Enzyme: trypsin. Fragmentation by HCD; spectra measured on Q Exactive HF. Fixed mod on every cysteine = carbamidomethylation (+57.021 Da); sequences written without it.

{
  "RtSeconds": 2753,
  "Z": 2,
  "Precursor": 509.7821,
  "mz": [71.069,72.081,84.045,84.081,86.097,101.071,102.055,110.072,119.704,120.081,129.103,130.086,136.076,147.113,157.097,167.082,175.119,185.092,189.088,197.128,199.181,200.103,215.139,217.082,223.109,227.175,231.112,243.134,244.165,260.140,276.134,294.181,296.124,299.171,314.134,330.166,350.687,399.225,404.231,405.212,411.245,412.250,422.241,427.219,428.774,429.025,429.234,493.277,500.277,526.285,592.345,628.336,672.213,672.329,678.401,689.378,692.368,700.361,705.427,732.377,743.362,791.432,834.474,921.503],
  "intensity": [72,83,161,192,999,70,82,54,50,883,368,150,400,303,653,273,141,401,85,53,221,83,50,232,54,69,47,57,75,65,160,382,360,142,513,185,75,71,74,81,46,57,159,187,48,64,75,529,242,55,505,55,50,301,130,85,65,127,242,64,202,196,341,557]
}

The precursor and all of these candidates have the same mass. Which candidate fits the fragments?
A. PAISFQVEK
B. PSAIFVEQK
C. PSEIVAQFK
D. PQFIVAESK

The answer is PSEIVAQFK, option C.

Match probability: 0.99
Marked peaks:
72.081  Imm-V
84.045  Imm-E-H2O
84.081  Imm-K-NH3
86.097  Imm-L/I
101.071  Imm-Q
102.055  Imm-E
120.081  Imm-F
129.103  y1-H2O
130.086  y1-NH3
147.113  y1
157.097  a2
167.082  b2-H2O
185.092  b2
189.088  int. SE-CO
200.103  int. AQ
215.139  int. EI-CO
217.082  int. SE
243.134  int. EI
276.134  int. QF
294.181  y2
296.124  b3-H2O
299.171  int. VAQ
314.134  b3
330.166  int. SEI
399.225  a4
404.231  y3-H2O
405.212  y3-NH3
422.241  y3
427.219  b4
429.234  int. SEIV
493.277  y4
526.285  b5
592.345  y5
705.427  y6
834.474  y7
921.503  y8